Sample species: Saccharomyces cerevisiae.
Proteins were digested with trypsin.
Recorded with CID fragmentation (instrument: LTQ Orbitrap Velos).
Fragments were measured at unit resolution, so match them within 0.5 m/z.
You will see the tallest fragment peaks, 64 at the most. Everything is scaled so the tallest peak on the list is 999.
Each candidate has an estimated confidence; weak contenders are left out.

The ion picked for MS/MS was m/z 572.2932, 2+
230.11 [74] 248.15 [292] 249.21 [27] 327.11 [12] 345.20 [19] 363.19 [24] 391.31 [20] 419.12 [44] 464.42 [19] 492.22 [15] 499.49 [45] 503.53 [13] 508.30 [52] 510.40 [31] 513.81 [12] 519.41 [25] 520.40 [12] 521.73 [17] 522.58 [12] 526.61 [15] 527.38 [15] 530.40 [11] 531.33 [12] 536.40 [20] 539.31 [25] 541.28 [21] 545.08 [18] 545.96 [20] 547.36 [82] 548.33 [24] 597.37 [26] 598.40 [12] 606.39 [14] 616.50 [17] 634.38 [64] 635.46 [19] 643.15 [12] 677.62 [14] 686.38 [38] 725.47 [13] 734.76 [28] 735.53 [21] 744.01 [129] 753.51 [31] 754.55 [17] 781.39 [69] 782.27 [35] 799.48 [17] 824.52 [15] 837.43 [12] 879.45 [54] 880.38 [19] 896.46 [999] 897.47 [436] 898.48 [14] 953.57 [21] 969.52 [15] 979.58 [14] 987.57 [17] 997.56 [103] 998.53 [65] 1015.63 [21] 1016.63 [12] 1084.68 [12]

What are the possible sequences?
#1 RYVQSFDTK (confidence 99%)

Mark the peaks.
y2-18: 230.11
y2: 248.15
y3: 363.19
y4: 510.40
a4: 519.41
b4: 547.36
b4 iso1: 548.33
y5: 597.37
y5 iso1: 598.40
b5: 634.38
b5 iso1: 635.46
a6: 753.51
b6: 781.39
b6 iso1: 782.27
b7-17: 879.45
b7-17 iso1: 880.38
b7: 896.46
b7 iso1: 897.47
b8: 997.56
b8 iso1: 998.53

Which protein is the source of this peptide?
Phospholipid-transporting ATPase accessory subunit CDC50 (CDC50, P25656), residues 152 to 160.